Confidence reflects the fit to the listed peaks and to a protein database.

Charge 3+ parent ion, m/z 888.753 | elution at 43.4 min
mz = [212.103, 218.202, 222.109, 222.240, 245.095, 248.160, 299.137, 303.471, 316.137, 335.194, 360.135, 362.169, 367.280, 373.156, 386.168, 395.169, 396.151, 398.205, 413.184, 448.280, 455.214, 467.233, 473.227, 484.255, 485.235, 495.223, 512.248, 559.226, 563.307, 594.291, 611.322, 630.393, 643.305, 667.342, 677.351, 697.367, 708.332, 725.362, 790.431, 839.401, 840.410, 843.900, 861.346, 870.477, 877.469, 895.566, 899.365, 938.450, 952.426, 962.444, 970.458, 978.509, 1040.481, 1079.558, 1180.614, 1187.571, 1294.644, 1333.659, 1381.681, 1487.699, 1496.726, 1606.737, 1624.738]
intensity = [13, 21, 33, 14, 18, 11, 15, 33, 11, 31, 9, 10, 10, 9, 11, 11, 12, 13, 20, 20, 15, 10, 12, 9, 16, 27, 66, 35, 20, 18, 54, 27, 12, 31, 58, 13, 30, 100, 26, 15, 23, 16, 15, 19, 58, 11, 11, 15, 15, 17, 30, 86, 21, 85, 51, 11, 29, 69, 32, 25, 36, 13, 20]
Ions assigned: 248.160 (y2 +TK), 335.194 (y3 +S), 448.280 (y4 +L), 563.307 (y5 +D), 677.351 (y6 +N), 790.431 (y7 +I), 877.469 (y8 +S), 978.509 (y9 +T), 1079.558 (y10 +T), 1180.614 (y11 +T), 1294.644 (y12 +N), 1381.681 (y13 +S), 1496.726 (y14 +D), 1624.738 (y16 +GA), 970.458 (y19^2 +PM[+15.9949]A), 212.103 (b2 +NP), 299.137 (b3 +S), 413.184 (b4 +N), 512.248 (b5 +V), 611.322 (b6 +V), 725.362 (b7 +N), 1040.481 (b10 +PM[+15.9949]A), 1606.737 (y16-H2O), 839.401 (y17-H2O^2), 938.450 (y19-CH4SO^2), 395.169 (b4-H2O), 396.151 (b4-NH3), 495.223 (b5-NH3), 594.291 (b6-NH3), 708.332 (b7-NH3), 952.426 (b9-NH3), 484.255 (a5), 697.367 (a7), 245.095 (int. PM[+15.9949]), 373.156 (int. PM[+15.9949]AG), 398.205 (int. PSNV)
Sequence: NPSNVVNPM[+15.9949]AGADSNTTTSINDLSTK, probability 0.99
Mods: oxidation on M9; Formula: C107H178N32O45S; Calculated monoisotopic mass: 2663.2345 Da; Explained intensity: 68%; Backbone bonds with an ion: 20 of 25; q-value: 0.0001; Taxon: Drosophila melanogaster; Observed mass: 2663.237 Da; Order taken from the database: N1-P2, P8-A10, G11-A12, T25-K26

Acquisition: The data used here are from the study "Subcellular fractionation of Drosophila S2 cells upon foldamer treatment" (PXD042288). The analysed material came from Drosophila melanogaster. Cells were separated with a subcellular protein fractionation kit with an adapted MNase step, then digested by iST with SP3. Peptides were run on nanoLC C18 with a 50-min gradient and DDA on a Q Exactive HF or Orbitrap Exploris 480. The sample: material: cultured cells; medium: Schneider's Drosophila medium; time: 48 h. Enzyme used for proteolysis: trypsin. Mass spectrometer: Q Exactive HF. Fragmentation method: HCD.